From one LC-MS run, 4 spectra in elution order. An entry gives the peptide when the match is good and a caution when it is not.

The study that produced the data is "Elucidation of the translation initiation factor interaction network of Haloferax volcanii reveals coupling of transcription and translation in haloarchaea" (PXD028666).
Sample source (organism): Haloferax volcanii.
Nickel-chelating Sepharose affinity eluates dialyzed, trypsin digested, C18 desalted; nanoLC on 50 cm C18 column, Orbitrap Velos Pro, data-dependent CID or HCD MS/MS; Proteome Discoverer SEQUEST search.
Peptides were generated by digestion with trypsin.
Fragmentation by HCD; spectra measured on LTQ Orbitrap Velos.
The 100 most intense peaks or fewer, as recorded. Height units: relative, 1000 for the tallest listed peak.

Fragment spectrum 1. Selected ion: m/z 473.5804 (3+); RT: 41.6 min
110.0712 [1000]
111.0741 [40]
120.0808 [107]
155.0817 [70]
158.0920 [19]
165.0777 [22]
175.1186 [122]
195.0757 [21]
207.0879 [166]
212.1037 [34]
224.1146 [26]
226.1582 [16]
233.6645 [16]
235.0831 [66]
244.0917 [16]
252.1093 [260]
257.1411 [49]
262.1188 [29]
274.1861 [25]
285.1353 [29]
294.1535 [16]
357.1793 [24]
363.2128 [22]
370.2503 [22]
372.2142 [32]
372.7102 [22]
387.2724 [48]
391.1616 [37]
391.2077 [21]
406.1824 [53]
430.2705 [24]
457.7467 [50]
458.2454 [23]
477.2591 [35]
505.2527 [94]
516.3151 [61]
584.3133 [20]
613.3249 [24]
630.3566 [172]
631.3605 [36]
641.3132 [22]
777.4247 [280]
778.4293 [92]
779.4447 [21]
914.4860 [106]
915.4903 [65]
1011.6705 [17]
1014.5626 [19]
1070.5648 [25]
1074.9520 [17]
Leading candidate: HNPGVHFNELVR, confident
Molecular formula: C63H95N21O17
Matched intensity: 88%
Backbone bonds with an ion: 10 of 11
Residues the ladder does not order: H1-N2
Annotated peaks:
| m/z | ion |
|---|---|
| 110.07 | H immonium |
| 777.42 | y6 |
| 252.11 | b2 |
| 630.36 | y5 |
| 175.12 | y1 |
| 120.08 | F immonium |
| 914.49 | y7 |
| 505.25 | b5 |
| 778.43 | y6 13C |
| 155.08 | internal PG |
| 235.08 | b2-NH3 |
| 915.49 | y7 13C |
| 516.32 | y4 |
| 406.18 | b4 |
| 457.75 | y7^2 |
| 257.14 | internal HF-CO |
| 387.27 | y3 |
| 111.07 | H immonium 13C |
| 391.16 | internal FNE |
| 631.36 | y5 13C |
| 477.26 | a5 |
| 212.10 | internal NP |
| 262.12 | internal FN |
| 285.14 | internal HF |
| 224.11 | a2 |
| 1070.56 | y9 |
| 274.19 | y2 |
| 357.18 | internal NEL |
| 613.32 | y5-NH3 |
| 458.25 | y7^2 13C |
| 370.25 | y3-NH3 |
| 391.21 | internal PGVH |
| 584.31 | y10^2 |
| 158.09 | y1-NH3 |
| 294.15 | internal GVH |
| 244.09 | internal NE |

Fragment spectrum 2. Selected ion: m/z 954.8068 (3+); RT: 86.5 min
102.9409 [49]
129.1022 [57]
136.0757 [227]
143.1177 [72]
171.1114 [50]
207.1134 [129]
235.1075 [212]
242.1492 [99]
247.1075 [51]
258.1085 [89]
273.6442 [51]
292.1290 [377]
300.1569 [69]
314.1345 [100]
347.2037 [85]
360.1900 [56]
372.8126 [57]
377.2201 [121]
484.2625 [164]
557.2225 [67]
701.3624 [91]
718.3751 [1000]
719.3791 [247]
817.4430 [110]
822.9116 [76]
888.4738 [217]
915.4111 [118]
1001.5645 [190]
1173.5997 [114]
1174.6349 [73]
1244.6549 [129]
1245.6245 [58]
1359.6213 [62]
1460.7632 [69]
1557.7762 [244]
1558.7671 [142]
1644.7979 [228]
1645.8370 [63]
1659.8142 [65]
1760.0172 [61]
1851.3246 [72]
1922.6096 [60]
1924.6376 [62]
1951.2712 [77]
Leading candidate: YAGLAGELESAGVSPTDAGDLAVPHHATR, fairly confident
Molecular formula: C123H192N36O43
Matched intensity: 74%
Backbone bonds with an ion: 11 of 28
Residues the ladder does not order: Y1-A2, L4-V13, P15-D17, A18-D20, P24-H25, A27-R29
Annotated peaks:
| m/z | ion |
|---|---|
| 718.38 | y6 |
| 292.13 | b3 |
| 719.38 | y6 13C |
| 1557.78 | y15 |
| 1644.80 | y16 |
| 136.08 | Y immonium |
| 888.47 | y8 |
| 235.11 | b2 |
| 1001.56 | y9 |
| 484.26 | y4 |
| 1558.77 | y15 13C |
| 207.11 | a2 |
| 1244.65 | y12 |
| 817.44 | y7 |
| 314.13 | internal PTD |
| 242.15 | internal AGL |
| 258.11 | internal AGE |
| 347.20 | y3 |
| 822.91 | y16^2 |
| 143.12 | internal GL-CO |
| 300.16 | internal GEL |
| 557.22 | internal PTDAGD |
| 171.11 | internal GL |

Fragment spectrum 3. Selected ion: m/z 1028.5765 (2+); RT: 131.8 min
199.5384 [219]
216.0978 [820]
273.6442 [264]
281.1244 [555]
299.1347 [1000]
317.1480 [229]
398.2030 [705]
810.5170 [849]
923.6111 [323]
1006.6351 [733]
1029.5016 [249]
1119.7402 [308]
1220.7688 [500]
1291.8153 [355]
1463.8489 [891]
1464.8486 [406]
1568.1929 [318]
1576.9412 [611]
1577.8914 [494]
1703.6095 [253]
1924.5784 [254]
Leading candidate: NTTVLGDATIM(+15.99)LPLLVAAAR, tentative
Annotated peaks:
| m/z | ion |
|---|---|
| 299.13 | b3-H2O |
| 1463.85 | y15-CH4SO |
| 810.52 | y8 |
| 216.10 | b2 |
| 1006.64 | y10-CH4SO |
| 398.20 | b4-H2O |
| 1576.94 | y16-CH4SO |
| 1220.77 | y12-CH4SO |
| 1464.85 | y15-CH4SO 13C |
| 1291.82 | y13-CH4SO |
| 923.61 | y9 |
| 317.15 | b3 |

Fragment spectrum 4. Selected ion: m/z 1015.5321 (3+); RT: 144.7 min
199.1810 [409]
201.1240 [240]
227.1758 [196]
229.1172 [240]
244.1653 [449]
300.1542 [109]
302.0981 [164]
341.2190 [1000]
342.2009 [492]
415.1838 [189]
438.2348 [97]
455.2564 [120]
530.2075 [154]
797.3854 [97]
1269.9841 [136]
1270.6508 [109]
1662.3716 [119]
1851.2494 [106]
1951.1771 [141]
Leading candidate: LLDIDDALDAAGWTGAALHEFAPLLNPPK, tentative
Annotated peaks:
| m/z | ion |
|---|---|
| 341.22 | y3 |
| 342.20 | b3 |
| 244.17 | y2 |
| 199.18 | a2 |
| 201.12 | internal LD-CO |
| 229.12 | internal LD |
| 227.18 | b2 |
| 415.18 | internal IDDA |
| 302.10 | internal DDA |
| 455.26 | y4 |
| 300.15 | internal DAL |
| 438.23 | y4-NH3 |